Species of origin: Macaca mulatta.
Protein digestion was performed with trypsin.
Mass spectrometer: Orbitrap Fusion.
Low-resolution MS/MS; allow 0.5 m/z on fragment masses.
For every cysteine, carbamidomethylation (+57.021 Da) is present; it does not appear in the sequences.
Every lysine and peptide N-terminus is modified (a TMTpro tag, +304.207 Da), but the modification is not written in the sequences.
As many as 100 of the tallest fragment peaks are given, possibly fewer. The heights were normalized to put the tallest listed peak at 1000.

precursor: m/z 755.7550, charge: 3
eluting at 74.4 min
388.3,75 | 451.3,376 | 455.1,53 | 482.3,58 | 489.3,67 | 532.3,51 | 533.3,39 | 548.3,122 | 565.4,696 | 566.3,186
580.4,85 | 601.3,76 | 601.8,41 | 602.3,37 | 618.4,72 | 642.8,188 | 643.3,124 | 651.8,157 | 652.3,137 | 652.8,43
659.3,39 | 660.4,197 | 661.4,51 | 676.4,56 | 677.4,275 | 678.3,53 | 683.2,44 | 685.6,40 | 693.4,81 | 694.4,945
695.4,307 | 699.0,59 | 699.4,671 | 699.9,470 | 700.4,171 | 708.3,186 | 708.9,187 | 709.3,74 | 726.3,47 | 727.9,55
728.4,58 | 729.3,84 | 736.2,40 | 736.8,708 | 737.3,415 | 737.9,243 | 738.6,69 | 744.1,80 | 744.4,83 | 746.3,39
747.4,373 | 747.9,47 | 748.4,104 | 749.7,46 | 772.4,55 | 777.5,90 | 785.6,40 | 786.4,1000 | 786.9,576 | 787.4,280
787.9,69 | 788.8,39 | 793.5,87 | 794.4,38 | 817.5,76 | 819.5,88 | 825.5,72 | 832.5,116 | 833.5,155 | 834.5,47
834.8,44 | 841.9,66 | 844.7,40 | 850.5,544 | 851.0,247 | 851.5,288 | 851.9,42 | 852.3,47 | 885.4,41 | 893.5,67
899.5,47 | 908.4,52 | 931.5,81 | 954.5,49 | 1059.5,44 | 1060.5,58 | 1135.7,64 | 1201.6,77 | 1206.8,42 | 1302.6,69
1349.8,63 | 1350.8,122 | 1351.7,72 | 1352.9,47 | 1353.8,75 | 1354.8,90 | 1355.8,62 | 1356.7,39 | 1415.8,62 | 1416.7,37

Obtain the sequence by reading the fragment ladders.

The precursor sits at m/z 755.7550 with charge 3+, so the neutral mass is 2264.243 Da.

From a start of water plus a proton (19.018), the y ions read from the C-terminal end:
y1 451.3: +432.3 = K(+304.21)
y2 565.4: +114.1 = N
y3 694.4: +129.0 = E
y4 793.5: +99.1 = V
y5 850.5: +57.0 = G
Intact peptide (MH+) less the final y ion: 1414.8 = a gap of unknown composition

The b series goes from the N-terminus, and its starting value is a proton (1.007):
b2 532.3: +531.3 = a gap that may be A + R, or L/I + N, or Q + V, after taking off the terminal +304.21 (this step gives no order)
b3 660.4: +128.1 = Q
b4 747.4: +87.0 = S
b ion 1201.6: +454.2 = a gap of unknown composition
b ion 1302.6: +101.0 = T
b ion 1415.8: +113.2 = L/I

So far the sequence reads [gap 531.3]QS[gap 454.2]TLGVENK, with masses in place of the unread parts. Any L could be I.

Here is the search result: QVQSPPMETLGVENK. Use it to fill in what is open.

[TMTpro]-QV accounts for the 531.3 gap (calc. 531.334).
PPME accounts for the 454.2 gap (calc. 454.189).
Calculated mass 2264.233 Da; observed 2264.243 Da.

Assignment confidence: almost certain
Ions assigned: y1 451.3, y2 565.4, y3 694.4, y4 793.5, y5 850.5, b2 532.3, b3 660.4, b4 747.4, b8 1201.6, b8++ 601.3, b9 1302.6, b9++ 651.8, b10 1415.8, b10++ 708.9, b11++ 736.8, b12++ 786.4, b13++ 851.0, y2-NH3 548.3, y3-H2O 676.4, y3-NH3 677.4, y5-H2O 832.5, y5-NH3 833.5, b4-H2O 729.3, b9-H2O++ 642.8, b10-H2O++ 699.4, b12-H2O++ 777.5, y2 isotope 566.3, b3 isotope 661.4, y3-NH3 isotope 678.3, y3 isotope 695.4, y5-NH3 isotope 834.5, b10 isotope 1416.7